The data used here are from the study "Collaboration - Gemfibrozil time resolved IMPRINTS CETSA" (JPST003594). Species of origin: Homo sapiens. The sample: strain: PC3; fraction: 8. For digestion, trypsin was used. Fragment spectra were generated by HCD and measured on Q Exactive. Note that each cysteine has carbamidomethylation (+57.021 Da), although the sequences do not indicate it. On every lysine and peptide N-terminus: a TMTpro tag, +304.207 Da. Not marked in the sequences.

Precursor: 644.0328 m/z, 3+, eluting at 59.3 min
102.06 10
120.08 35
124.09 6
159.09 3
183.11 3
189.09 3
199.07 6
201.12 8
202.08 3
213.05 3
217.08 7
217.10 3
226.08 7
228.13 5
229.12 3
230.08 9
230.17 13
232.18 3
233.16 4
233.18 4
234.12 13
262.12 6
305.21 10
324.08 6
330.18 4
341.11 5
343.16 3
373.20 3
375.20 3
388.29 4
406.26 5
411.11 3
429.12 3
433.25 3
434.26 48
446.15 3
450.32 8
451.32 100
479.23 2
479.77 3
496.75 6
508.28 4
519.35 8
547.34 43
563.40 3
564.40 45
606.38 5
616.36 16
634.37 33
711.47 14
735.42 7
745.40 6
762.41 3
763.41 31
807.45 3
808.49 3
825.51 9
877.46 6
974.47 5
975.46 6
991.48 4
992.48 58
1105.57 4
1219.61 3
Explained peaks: y(1) = 451.32, b(6) = 992.48, b(1) = 434.26, y(2) = 564.40, b(2) = 547.34, Imm-F = 120.08, b(3) = 634.37, b(4) = 763.41, b(3)-H2O = 616.36, y(3) = 711.47, NF-CO internal = 234.12, tag ion = 305.21, Imm-E = 102.06, ND internal = 230.08, y(4) = 825.51, LS internal = 201.12, a(2) = 519.35, SE internal = 217.08, a(4) = 735.42, b(5) = 877.46, NF internal = 262.12, SE-H2O internal = 199.07, b(4)-H2O = 745.40, b(6)-NH3 = 975.46, b(6)-H2O = 974.47, a(3) = 606.38, a(1) = 406.26, LN internal = 228.13, b(7) = 1105.57, ND-CO internal = 202.08, SEND internal = 446.15, b(8) = 1219.61, NDL internal = 343.16, y(4)-NH3 = 808.49, LNF internal = 375.20, DL internal = 229.12, SE-CO internal = 189.09, LS-H2O internal = 183.11
Best match: ELSENDLNFIK (0.99)
Modified residues: only the fixed ones | Mass error: +3.2 ppm | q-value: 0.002 | Taxon: Homo sapiens | Precursor neutral mass: 1929.077 Da | Specificity: one end was not made by the enzyme